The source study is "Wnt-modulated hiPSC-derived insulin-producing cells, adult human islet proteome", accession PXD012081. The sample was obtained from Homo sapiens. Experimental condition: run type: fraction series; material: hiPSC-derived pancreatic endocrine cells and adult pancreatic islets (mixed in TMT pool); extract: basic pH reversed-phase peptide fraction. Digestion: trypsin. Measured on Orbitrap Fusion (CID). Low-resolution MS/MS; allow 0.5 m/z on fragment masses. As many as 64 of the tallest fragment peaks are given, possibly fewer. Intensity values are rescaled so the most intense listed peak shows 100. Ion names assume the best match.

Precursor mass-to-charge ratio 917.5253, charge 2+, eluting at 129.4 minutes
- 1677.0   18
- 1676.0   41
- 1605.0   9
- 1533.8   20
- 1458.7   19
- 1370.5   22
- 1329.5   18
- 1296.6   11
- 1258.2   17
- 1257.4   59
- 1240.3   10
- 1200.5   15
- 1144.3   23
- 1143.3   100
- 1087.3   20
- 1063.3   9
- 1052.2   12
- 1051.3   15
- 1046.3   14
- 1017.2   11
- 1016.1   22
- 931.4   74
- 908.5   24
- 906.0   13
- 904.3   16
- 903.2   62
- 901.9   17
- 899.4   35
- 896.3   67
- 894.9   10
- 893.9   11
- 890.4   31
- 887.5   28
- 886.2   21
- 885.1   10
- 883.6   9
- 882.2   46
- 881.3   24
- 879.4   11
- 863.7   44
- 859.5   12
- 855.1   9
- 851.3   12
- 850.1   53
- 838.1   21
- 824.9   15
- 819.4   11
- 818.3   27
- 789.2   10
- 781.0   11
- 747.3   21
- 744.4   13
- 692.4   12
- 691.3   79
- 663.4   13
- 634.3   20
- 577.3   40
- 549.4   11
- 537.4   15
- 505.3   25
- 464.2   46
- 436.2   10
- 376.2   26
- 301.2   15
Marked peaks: 301.2 b1 | 376.2 y1 | 436.2 a2 | 464.2 b2 | 505.3 y2 | 549.4 a3 | 577.3 b3 | 634.3 y3 | 691.3 b4 | 692.4 b4 M+1 | 747.3 y4 | 818.3 y5 | 819.4 y5 M+1 | 903.2 b6 | 904.3 b6 M+1 | 908.5 precursor-H2O 2+ | 931.4 y6 | 1046.3 y7 | 1087.3 b8 | 1143.3 y8 | 1144.3 y8 M+1 | 1200.5 b9 | 1257.4 y9 | 1258.2 y9 M+1 | 1329.5 b10 | 1370.5 y10 | 1458.7 b11 | 1533.8 y11
Assignment: [TMT6plex]-AYINPDLALEEK[TMT6plex]
Confidence: almost certain
Modified residues: a TMT 6/10/11-plex tag on the N-terminus and a TMT 6/10/11-plex tag on K12 | Molecular formula: C78[13C]8H138N16[15N]2O25 | Error: +3.9 ppm | Share of listed intensity explained: 54% | Backbone bonds with an ion: 11 of 11 | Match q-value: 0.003 | Species: Homo sapiens | Residues whose order the peaks leave open: none